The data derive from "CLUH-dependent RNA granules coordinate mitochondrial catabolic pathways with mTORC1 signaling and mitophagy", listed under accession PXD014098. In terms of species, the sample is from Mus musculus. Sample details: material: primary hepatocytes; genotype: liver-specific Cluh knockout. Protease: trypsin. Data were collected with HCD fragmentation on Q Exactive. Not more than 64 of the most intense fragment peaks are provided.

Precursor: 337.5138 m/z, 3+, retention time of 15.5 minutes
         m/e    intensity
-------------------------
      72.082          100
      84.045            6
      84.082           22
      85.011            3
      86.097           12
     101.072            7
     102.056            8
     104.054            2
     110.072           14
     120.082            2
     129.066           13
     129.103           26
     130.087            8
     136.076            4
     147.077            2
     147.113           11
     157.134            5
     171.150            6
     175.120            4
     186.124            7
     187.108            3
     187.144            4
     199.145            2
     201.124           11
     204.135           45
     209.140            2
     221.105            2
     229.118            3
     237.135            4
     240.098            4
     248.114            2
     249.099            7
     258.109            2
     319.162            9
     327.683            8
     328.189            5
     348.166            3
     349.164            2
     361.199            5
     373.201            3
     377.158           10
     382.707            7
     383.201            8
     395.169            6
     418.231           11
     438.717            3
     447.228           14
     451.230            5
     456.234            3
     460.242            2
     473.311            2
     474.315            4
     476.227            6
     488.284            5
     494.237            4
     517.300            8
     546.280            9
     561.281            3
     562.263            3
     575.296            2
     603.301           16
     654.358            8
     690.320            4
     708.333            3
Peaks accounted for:
| m/z | ion |
|---|---|
| 72.082 | immonium V |
| 84.045 | immonium E-H2O |
| 84.082 | immonium K-NH3 |
| 101.072 | immonium Q |
| 102.056 | immonium E |
| 110.072 | immonium H |
| 129.103 | y1-H2O |
| 130.087 | y1-NH3 |
| 147.113 | y1 |
| 171.150 | int. VV-CO |
| 186.124 | y2-H2O |
| 187.108 | y2-NH3 |
| 199.145 | int. VV |
| 201.124 | a2 |
| 204.135 | y2 |
| 209.140 | int. HV-CO |
| 229.118 | b2 |
| 237.135 | int. HV |
| 240.098 | int. EQ-H2O |
| 258.109 | int. EQ |
| 319.162 | y3 |
| 327.683 | y6++ |
| 377.158 | int. EQH-H2O |
| 382.707 | y7-H2O++ |
| 383.201 | y7-NH3++ |
| 395.169 | int. EQH |
| 418.231 | y4 |
| 447.228 | y8-H2O++ |
| 451.230 | int. HVVD |
| 456.234 | y8++ |
| 476.227 | b4-H2O |
| 494.237 | b4 |
| 517.300 | y5 |
| 575.296 | b5-H2O |
| 654.358 | y6 |
Leading candidate: VEQHVVDGK
Probability correct: 99%
Could also be: nothing close
Modifications: none; Elemental formula: C43H71N13O15; Precursor error: +0.3 ppm; Bond coverage: 8 of 8; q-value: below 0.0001; Organism: Mus musculus; Order not shown by the fragments: none